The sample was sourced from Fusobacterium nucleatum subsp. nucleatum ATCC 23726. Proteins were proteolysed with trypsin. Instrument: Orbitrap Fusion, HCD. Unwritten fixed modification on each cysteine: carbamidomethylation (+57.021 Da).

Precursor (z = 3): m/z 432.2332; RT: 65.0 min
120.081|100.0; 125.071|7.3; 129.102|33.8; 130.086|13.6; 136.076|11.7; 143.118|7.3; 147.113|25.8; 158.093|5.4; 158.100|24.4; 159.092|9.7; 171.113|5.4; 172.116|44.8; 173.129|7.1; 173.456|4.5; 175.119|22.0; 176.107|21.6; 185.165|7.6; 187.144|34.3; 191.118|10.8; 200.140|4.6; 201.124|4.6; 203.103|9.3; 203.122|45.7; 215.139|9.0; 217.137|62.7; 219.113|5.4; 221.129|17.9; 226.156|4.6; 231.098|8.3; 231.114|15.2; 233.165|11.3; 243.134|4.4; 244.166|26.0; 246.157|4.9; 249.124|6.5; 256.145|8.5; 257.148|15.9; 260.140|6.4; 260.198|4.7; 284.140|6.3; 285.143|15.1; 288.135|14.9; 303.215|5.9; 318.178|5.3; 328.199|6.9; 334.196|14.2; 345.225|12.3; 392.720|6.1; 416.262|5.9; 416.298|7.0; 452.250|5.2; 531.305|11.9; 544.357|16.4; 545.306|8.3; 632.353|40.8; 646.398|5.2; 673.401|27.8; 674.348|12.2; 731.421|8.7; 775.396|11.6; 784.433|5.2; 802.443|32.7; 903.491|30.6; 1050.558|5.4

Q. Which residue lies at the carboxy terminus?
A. That is lysine (K).

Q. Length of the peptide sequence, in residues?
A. The peptide is 10 residues long.

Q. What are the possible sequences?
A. MIFTEEQLRK
Reliability: 0.99

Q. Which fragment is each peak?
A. 120.081 immonium F | 129.102 y1-H2O+ | 130.086 y1-NH3+ | 147.113 y1+ | 200.140 y3-NH3++ | 217.137 a2+ | 303.215 y2+ | 328.199 y5-H2O++ | 392.720 y6-H2O++ | 416.298 y3+ | 452.250 y7++ | 544.357 y4+ | 673.401 y5+ | 784.433 y6-H2O+ | 802.443 y6+ | 903.491 y7+ | 1050.558 y8+
Probable co-eluting peptide: MVTWVAR (2+, m/z 431.73): 175.119 y1+ | 246.157 y2+ | 345.225 y3+ | 531.305 y4+ | 632.353 y5+ | 731.421 y6+